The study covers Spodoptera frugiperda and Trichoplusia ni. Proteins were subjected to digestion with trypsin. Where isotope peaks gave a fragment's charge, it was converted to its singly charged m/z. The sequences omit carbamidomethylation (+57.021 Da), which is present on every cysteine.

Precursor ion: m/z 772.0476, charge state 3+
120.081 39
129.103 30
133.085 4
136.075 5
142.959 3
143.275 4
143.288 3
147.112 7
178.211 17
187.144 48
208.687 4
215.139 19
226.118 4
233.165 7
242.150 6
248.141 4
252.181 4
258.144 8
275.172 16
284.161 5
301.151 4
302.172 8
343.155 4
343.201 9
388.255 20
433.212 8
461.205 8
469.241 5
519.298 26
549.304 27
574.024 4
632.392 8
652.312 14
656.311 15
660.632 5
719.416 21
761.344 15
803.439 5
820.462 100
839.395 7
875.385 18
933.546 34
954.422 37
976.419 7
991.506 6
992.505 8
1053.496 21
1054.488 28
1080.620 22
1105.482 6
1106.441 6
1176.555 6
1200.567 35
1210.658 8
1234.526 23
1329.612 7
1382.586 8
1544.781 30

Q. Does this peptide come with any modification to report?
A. No modification to report.

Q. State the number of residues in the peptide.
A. Number of residues: 20.

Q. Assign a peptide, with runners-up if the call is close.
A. GDKPAYENTEEFITSLMIQK
P(correct): 99%

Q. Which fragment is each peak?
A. 147.112 y1 +K, 275.172 y2 +Q, 388.255 y3 +I, 519.298 y4 +M, 632.392 y5 +L, 719.416 y6 +S, 820.462 y7 +T, 933.546 y8 +I, 1080.620 y9 +F, 301.151 b3 +GDK, 469.241 b5 +PA, 761.344 b7 +YE, 875.385 b8 +N, 1105.482 b10 +TE, 1234.526 b11 +E, 129.103 y1-H2O, 258.144 y2-NH3, 803.439 y7-NH3, 226.118 b5-H2O++, 187.144 int IT-CO, 215.139 int IT, 242.150 int IQ, 284.161 int ITS-H2O, 302.172 int ITS, 433.212 int TSLM, 461.205 int PAYE, 120.081 imm F, 136.075 imm Y

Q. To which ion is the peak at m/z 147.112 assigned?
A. m/z 147.112 is due to y1, that is, the last residue (K), charge 1+.

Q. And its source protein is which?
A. SRR1-like protein (LOC113505315, A0A7E5WUA9, Trichoplusia ni), residues 253 to 272.